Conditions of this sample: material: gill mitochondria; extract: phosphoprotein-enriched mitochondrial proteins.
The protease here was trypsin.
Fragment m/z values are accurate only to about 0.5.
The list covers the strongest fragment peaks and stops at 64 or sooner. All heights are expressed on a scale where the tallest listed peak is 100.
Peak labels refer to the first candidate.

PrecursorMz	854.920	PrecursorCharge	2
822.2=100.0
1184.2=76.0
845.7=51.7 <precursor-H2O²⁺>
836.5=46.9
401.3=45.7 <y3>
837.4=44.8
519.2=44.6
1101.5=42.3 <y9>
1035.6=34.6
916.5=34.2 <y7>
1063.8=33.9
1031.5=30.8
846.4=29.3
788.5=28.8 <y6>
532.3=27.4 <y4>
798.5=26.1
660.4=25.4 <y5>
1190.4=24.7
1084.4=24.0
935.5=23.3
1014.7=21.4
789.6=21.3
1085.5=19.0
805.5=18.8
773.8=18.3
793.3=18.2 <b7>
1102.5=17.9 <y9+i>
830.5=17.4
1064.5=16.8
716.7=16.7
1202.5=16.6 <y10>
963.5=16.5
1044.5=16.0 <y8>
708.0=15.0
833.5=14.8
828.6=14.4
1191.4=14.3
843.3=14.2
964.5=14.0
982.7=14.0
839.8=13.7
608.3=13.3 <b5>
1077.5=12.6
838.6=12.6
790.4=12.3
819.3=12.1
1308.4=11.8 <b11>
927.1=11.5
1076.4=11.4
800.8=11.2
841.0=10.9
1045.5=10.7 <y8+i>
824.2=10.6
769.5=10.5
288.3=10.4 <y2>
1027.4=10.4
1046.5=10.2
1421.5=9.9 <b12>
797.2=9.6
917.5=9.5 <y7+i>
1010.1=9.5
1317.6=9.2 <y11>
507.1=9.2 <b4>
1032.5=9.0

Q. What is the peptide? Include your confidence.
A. YLDDTGQQQQMIIR
Certainty: almost certain

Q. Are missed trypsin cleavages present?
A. There are none.

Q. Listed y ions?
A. y2, y3, y4, y5, y6, y7, y8, y9, y10 and y11.